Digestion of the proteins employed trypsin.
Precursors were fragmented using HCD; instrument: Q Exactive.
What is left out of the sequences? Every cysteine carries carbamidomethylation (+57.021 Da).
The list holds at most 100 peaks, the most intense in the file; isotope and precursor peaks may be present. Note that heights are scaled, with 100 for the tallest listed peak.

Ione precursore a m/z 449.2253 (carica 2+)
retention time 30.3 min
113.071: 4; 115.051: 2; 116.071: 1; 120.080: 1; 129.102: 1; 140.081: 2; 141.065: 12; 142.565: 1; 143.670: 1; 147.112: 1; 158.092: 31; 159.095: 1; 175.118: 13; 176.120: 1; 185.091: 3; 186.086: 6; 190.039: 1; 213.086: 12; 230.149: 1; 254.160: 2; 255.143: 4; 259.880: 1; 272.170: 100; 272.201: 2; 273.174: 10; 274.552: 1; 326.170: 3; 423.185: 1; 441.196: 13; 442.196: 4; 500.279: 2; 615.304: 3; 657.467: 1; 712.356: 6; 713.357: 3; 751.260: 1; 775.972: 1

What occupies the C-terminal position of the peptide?
Arginine, R.

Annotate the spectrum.
175.118  y1
272.170  y2
500.279  y4
615.304  y5
712.356  y6
186.086  b2
254.160  y2-H2O
158.092  a2
255.143  a3
185.091  internal PD-CO
213.086  internal PD
326.170  internal PDL
441.196  internal PDLD
159.095  a2 13C
176.120  y1 13C
273.174  y2 13C
442.196  internal PDLD 13C
713.357  y6 13C

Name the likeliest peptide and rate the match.
NAPDLDPR
How sure: confident

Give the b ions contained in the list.
b2.